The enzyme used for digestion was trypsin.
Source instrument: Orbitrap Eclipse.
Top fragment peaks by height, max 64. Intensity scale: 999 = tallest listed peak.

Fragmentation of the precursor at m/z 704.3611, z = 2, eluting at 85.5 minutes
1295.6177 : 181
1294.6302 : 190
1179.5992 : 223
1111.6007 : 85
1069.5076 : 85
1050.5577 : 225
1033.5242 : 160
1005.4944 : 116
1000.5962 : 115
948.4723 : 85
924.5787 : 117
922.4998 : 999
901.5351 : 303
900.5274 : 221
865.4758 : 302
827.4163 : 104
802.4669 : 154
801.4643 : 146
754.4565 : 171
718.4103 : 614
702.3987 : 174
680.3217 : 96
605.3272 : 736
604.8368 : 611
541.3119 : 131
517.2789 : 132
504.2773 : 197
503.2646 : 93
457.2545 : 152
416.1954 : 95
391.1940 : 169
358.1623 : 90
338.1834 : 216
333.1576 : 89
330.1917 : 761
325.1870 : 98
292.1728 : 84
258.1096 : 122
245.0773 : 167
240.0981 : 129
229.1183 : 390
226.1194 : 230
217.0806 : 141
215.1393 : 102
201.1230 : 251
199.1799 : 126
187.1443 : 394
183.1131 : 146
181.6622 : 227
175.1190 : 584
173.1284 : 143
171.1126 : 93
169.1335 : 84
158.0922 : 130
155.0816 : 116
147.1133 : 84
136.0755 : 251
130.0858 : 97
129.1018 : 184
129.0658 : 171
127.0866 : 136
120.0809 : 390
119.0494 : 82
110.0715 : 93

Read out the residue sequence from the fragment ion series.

A neutral mass of 1406.708 Da follows from the precursor at m/z 704.3611 with charge 2+.

Series: y; read from: C-terminus; start: water plus a proton (19.018):
y1 175.1190: +156.1012 = R
y3 391.1940: +216.0750 = perhaps D + T, or E + S (order unknown)
y4 504.2773: +113.0833 = L/I
y5 605.3272: +101.0499 = T
y6 718.4103: +113.0831 = L/I
y7 865.4758: +147.0655 = F
y8 922.4998: +57.0240 = G
y9 1050.5577: +128.0579 = Q
y10 1179.5992: +129.0415 = E
y11 1294.6302: +115.0310 = D
Remainder from the last y ion to MH+: 113.08 = L/I

Start at 1.007 (a proton) and follow the b series from the N-terminus:
b2 229.1183: +228.1110 = perhaps D + L/I, or E + V, or M + P (order unknown)
b3 358.1623: +129.0440 = E

So far the sequence reads LDEQGFLTL[216.0750 Da]R, with masses in place of the unread parts. Each L may be isoleucine.

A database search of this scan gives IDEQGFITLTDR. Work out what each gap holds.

TD accounts for the 216.0750 gap (calc. 216.075).
Its calculated mass is 1406.704 Da, and the precursor gives 1406.708.

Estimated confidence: 0.99
Fragment annotation: 922.4998: y(8); 605.3272: y(5); 718.4103: y(6); 175.1190: y(1); 187.1443: int. IT-CO; 120.0809: F immonium; 229.1183: b(2); 865.4758: y(7); 201.1230: a(2); 1050.5577: y(9); 1179.5992: y(10); 504.2773: y(4); 1294.6302: y(11); 391.1940: y(3); 245.0773: int. DE; 1033.5242: y(9)-NH3; 217.0806: int. TD; 158.0922: y(1)-NH3; 240.0981: int. EQ-H2O; 258.1096: int. EQ; 215.1393: int. IT; 358.1623: b(3); 333.1576: int. QGF